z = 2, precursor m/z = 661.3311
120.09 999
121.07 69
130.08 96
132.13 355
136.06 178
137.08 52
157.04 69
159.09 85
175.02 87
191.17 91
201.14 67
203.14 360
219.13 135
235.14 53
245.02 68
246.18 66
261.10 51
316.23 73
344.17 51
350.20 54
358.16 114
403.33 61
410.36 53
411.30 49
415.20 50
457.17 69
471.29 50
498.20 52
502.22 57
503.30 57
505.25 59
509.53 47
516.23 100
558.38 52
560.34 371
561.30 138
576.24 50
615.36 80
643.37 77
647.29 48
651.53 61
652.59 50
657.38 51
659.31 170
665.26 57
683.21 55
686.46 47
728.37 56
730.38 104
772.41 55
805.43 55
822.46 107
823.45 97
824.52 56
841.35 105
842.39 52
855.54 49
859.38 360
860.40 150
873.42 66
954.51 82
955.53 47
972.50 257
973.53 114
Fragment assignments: y1+ +L = 132.13, y2+ +A = 203.14, y3+ +F = 350.20, b2+ +LS = 201.14, b3+ +D = 316.23, b5+ +AE = 516.23, b6+ +V = 615.36, b7+ +D = 730.38, b8+ +E = 859.38, b9+ +L = 972.50, b5-H2O+ = 498.20, b8-H2O+ = 841.35, b9-H2O+ = 954.51, imm(F) = 120.09, b8-H2O+ isotope = 842.39, b8+ isotope = 860.40, b9-H2O+ isotope = 955.53, b9+ isotope = 973.53
Shortlist:
#1 LSDAEVDELFAL (almost certain, 99%)
Modifications: none; Chemical formula: C59H92N12O22; Mass error: +2.1 ppm; Matched intensity: 49%; Cleavages seen: 9 of 11; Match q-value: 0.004; Measured neutral mass: 1320.648 Da; Cleavage: one end was not made by the enzyme

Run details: Proteolysis was carried out with trypsin. Instrument used: Orbitrap Fusion. Fragmentation used: HCD. Low-resolution MS/MS; allow 0.5 m/z on fragment masses.